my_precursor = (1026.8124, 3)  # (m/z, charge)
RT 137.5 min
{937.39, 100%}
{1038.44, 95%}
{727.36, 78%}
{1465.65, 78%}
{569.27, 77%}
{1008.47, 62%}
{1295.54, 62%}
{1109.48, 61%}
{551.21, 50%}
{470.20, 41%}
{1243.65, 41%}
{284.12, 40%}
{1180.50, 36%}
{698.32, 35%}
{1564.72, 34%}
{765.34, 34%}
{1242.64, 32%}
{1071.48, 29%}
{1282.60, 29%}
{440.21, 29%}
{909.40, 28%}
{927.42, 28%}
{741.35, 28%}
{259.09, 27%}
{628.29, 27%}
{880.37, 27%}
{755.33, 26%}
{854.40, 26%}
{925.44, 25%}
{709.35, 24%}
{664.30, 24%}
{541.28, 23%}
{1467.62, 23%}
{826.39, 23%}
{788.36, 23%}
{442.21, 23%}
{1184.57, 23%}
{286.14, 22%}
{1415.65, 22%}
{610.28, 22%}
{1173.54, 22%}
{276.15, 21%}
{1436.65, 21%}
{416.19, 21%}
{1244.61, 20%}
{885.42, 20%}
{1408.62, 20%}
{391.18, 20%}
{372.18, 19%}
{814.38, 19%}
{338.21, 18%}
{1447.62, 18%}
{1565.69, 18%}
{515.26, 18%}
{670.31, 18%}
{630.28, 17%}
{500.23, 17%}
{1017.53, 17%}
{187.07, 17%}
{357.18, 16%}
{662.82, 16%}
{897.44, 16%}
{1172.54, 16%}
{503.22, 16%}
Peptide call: EEIQQVSAGEIC(cam)AVVGLDAATGDTLC(cam)DEK
Chance of being right: 99%
Alternative assignments: none in contention
Mods: carbamidomethylation on C12 and carbamidomethylation on C26 | Error: -0.5 ppm | Explained intensity: 55% | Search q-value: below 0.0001 | Protein's organism: Aquifex aeolicus | Neutral mass: 3077.415 Da
Annotated peaks:
GE internal: 187.07
b2: 259.09
y2: 276.15
GLD internal: 286.14
GLDA internal: 357.18
b3: 372.18
y3: 391.18
b4: 500.23
y4: 551.21
b5-H2O: 610.28
b5: 628.29
y5: 664.30
b6-H2O: 709.35
b6: 727.36
y6: 765.34
b7: 814.38
y7: 880.37
b8: 885.42
b9-NH3: 925.44
y8: 937.39
y9: 1038.44
b10: 1071.48
y10: 1109.48
y11: 1180.50
b11: 1184.57
y12: 1295.54
y13: 1408.62
b13: 1415.65
y14-H2O: 1447.62
y14: 1465.65
y15: 1564.72

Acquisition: Sample from Aquifex aeolicus. Conditions of this sample: strain: VF5; material: cells; medium: SME mineral medium with thiosulfate under H2/CO2; time: late exponential phase; extract: total protein extract (5% SDS), S-Trap digestion. The enzyme used for digestion was trypsin. Data were collected with HCD fragmentation on Q Exactive.